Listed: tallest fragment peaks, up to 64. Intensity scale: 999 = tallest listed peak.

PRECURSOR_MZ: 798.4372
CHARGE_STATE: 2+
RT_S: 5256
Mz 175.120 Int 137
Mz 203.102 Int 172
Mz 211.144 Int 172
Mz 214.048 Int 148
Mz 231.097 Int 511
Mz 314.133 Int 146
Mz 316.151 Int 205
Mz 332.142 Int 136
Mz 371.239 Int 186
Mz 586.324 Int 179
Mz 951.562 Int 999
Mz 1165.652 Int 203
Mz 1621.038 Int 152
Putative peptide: TETVDVPIIAADVPR
Estimated probability: 90%
Competing matches: none
PTMs: none | Elemental formula: C70H118N18O24 | Theoretical neutral mass: 1594.8566 Da | Neutral mass: 1594.860 Da
Fragment ions:
m/z 175.120: y1
m/z 203.102: a2
m/z 211.144: internal-PI
m/z 231.097: b2
m/z 314.133: b3-H2O
m/z 316.151: internal-TVD
m/z 332.142: b3
m/z 371.239: y3
m/z 951.562: y9
m/z 1165.652: y11

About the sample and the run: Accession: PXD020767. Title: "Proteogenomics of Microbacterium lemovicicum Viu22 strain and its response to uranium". The sample was obtained from Microbacterium sp. LEw-1055. Conditions of this sample: strain: Viu22. The sample was digested using trypsin. Spectrometer: Q Exactive HF.